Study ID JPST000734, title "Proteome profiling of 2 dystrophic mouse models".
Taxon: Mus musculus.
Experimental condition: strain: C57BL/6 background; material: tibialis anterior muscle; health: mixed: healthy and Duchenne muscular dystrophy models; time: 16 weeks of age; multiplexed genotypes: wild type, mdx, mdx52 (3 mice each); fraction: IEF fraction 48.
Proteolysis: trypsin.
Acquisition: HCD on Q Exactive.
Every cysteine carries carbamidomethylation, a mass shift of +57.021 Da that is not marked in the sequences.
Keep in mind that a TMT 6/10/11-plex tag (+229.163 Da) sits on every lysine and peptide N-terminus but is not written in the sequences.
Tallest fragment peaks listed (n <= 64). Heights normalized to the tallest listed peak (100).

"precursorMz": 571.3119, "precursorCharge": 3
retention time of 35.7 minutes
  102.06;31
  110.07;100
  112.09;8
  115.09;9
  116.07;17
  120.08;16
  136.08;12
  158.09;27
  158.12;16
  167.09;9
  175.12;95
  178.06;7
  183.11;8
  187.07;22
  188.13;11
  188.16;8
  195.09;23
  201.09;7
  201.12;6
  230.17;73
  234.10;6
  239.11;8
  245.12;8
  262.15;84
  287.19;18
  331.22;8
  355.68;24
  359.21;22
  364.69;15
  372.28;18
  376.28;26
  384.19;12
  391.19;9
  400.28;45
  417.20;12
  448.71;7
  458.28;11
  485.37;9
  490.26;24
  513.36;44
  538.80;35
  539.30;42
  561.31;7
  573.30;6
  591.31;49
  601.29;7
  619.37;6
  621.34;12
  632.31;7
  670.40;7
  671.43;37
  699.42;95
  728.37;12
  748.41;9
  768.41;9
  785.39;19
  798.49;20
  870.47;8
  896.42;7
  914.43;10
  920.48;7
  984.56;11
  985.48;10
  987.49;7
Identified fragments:
175.12,y1
262.15,y2
391.19,y3
490.26,y4
591.31,y5
728.37,y6
364.69,y6++
785.39,y7
914.43,y8
287.19,b1
400.28,b2
513.36,b3
699.42,b5
798.49,b6
984.56,b8
561.31,b9++
158.09,y1-NH3
245.12,y2-NH3
573.30,y5-H2O
355.68,y6-H2O++
384.19,y7-H2O++
896.42,y8-H2O
448.71,y8-H2O++
372.28,a2
485.37,a3
671.43,a5
167.09,internal-GH-CO
183.11,internal-TV-H2O
187.07,internal-GE
195.09,internal-GH
201.12,internal-TV
239.11,internal-HT
417.20,internal-TVES
102.06,immonium E
110.07,immonium H
112.09,immonium R-NH3
230.17,whole tag
Best hit: GLLGEVEGHTVESR
Probability correct: 99%
Also possible: nothing close
Modifications: only the fixed ones
Error: +2.1 ppm
Bond coverage: 12 of 13
Measured neutral mass: 1710.914 Da